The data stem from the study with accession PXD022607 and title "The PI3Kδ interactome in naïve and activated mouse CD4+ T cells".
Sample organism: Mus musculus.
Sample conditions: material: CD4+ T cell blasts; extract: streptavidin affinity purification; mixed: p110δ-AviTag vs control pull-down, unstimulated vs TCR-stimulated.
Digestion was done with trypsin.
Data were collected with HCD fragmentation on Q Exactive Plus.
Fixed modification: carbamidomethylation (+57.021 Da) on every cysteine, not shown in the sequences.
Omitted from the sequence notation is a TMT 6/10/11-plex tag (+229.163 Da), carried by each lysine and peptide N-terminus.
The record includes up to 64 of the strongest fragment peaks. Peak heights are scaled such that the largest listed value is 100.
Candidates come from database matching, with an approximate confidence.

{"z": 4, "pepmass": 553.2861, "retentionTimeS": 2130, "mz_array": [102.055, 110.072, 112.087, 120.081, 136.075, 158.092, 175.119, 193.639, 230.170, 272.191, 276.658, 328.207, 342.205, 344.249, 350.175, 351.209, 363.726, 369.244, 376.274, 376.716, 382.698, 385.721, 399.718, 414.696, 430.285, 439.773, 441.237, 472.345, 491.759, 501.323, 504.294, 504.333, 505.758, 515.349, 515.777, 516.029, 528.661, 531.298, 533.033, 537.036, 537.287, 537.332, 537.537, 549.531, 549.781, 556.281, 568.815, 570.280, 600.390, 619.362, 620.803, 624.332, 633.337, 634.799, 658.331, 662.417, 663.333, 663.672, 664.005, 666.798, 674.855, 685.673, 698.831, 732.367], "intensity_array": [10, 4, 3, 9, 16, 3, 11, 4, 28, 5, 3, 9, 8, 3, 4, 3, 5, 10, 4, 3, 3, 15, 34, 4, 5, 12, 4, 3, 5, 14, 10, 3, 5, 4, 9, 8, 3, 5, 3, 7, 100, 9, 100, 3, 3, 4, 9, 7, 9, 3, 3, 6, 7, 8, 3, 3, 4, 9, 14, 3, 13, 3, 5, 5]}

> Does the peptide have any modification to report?
Yep: oxidation on M6.

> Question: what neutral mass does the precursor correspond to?
A neutral mass of 2209.115 Da follows from (m/z − 1.00728) × 4.

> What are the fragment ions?
* 175.119 = y_1+
* 439.773 = y_5++
* 504.294 = y_6++
* 568.815 = y_7++
* 633.337 = y_8++
* 193.639 = b_1++
* 342.205 = b_4++
* 399.718 = b_5++
* 666.798 = b_9++
* 158.092 = y_1-NH3+
* 515.349 = y_2-NH3+
* 662.417 = y_3-NH3+
* 624.332 = y_8-H2O++
* 537.332 = b_3-NH3+
* 537.287 = p-CH4SO++++
* 102.055 = imm E
* 112.087 = imm R-NH3
* 120.081 = imm F
* 230.170 = whole tag
* 537.537 = p-CH4SO++++ M+1

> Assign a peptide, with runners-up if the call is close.
RPAEDM[Oxidation]EEEQAFKR
Reliability: 99%
Other possibilities: -

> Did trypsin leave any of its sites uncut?
Missed cleavage count: 1; located after K13.